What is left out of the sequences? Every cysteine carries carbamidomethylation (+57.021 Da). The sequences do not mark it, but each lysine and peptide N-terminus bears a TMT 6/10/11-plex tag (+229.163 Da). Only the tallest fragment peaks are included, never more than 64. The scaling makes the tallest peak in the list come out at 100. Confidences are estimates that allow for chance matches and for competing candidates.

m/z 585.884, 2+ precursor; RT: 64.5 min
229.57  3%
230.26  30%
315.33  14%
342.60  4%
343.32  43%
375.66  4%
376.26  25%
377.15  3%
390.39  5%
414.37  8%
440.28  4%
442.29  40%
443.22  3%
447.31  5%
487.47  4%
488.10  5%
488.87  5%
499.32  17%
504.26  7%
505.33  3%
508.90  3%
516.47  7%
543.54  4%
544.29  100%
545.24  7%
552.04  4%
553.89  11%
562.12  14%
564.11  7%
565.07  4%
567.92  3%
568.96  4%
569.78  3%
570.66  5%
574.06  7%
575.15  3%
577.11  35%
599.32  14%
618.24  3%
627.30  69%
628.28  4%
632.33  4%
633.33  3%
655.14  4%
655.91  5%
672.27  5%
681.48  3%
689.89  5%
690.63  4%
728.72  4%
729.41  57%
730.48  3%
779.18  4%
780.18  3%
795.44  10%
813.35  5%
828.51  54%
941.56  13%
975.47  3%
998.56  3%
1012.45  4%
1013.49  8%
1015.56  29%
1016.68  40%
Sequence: LVGQPAK (0.99)
Modifications: only the fixed ones
Intensity explained: 62%
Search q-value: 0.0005
From protein: Ribosome biogenesis protein BMS1 (PAPYR_7840, A0ABQ8UEF3)
Location: 1335-1341
Taxon: Paratrimastix pyriformis
Neutral mass: 1169.753 Da
Order not fixed by the main ion series: none
Fragment matches: 376.26 [y(1)], 447.31 [y(2)], 544.29 [y(3)], 729.41 [y(5)], 828.51 [y(6)], 343.32 [b(1)], 442.29 [b(2)], 499.32 [b(3)], 627.30 [b(4)], 795.44 [b(6)], 315.33 [a(1)], 414.37 [a(2)], 599.32 [a(4)], 577.11 [precursor-H2O++], 377.15 [y(1) isotope], 443.22 [b(2) isotope], 545.24 [y(3) isotope], 628.28 [b(4) isotope], 730.48 [y(5) isotope]

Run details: Organism of origin: Paratrimastix pyriformis. The sample: material: cells; tmt channels: differential centrifugation subcellular fractions (LOPIT). Proteolysis: trypsin. Recorded with CID fragmentation (instrument: Orbitrap Fusion). Fragments were measured at unit resolution, so match them within 0.5 m/z.